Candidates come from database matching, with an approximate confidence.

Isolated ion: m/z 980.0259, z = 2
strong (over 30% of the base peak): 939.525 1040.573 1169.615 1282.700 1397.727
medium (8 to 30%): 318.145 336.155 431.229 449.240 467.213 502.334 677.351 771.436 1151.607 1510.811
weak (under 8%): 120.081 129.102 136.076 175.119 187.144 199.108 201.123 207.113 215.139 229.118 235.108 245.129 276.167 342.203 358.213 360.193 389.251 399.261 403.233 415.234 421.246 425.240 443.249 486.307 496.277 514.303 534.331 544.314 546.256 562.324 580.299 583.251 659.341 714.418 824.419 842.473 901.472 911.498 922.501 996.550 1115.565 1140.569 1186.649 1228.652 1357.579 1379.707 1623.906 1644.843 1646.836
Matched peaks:
136.076  Y immonium
175.119  y1
187.144  internal TL-CO
199.108  internal TP
201.123  internal ID-CO
207.113  a2
215.139  internal TL
229.118  internal ID
235.108  b2
276.167  y2
318.145  b3-H2O
336.155  b3
342.203  internal LID
389.251  y3
421.246  a4
431.229  b4-H2O
443.249  internal TLID
449.240  b4
502.334  y4
534.331  a5
544.314  b5-H2O
562.324  b5
659.341  b6-H2O
677.351  b6
714.418  y6
771.436  y7
842.473  y8
901.472  b8-H2O
922.501  y9-NH3
939.525  y9
1040.573  y10
1151.607  y11-H2O
1169.615  y11
1282.700  y12
1379.707  y13-H2O
1397.727  y13
1510.811  y14
1623.906  y15
Likeliest peptide: AYTLIDIETPAGPDIITR
Conf.: 99%
Competing matches: none
Modified residues: none; Calculated mass: 1958.0361 Da; Mass error: +0.6 ppm; Share of listed intensity explained: 85%; Backbone bonds with an ion: 15 of 17; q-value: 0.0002; Termini: one end was not made by the enzyme; Residues whose order the peaks leave open: A1-Y2, P13-D14

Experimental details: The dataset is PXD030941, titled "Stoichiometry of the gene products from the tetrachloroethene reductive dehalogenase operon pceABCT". Enzyme: trypsin. Instrument used: Orbitrap Exploris 480.